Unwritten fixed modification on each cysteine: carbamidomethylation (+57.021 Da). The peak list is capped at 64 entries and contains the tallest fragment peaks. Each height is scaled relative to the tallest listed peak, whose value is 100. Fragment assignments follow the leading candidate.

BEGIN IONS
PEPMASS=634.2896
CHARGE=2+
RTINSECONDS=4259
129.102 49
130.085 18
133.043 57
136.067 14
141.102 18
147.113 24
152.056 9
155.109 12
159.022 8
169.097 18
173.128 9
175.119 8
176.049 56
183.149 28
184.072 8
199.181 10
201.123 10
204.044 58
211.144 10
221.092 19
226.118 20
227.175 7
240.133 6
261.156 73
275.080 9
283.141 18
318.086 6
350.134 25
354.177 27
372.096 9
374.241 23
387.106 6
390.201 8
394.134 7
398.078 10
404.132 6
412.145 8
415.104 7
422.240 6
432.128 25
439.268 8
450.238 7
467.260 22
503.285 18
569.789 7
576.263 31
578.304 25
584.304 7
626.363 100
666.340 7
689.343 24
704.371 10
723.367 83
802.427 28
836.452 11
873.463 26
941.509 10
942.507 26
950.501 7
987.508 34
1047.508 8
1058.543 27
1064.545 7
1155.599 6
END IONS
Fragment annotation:
* 129.102 = y1-H2O+
* 130.085 = y1-NH3+
* 133.043 = C(cam) immonium
* 147.113 = y1+
* 176.049 = a1+
* 204.044 = b1+
* 261.156 = y2+
* 318.086 = b2+
* 350.134 = internal GYE
* 374.241 = y3+
* 404.132 = a3+
* 415.104 = b3-NH3+
* 432.128 = b3+
* 503.285 = y4+
* 666.340 = y5+
* 723.367 = y6+
* 836.452 = y7+
* 950.501 = y8+
* 1047.508 = y9-NH3+
* 1064.545 = y9+
Top hit: (carb)-CNNLGYEINK [0.90]
Modifications: carbamylation on the N-terminus
Chemical formula: C52H82N16O19S
Theoretical neutral mass: 1266.5663 Da
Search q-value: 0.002
Order not shown by the fragments: none

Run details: The material is from Homo sapiens. The sample: strain: Nalm-6; material: leukaemia cells isolated from co-culture; health: acute lymphoblastic leukaemia; medium: RPMI 1640 with 10% FBS; extract: phosphopeptides (TiO2 enrichment). The peptides come from proteins digested with trypsin. Spectrometer: Q Exactive.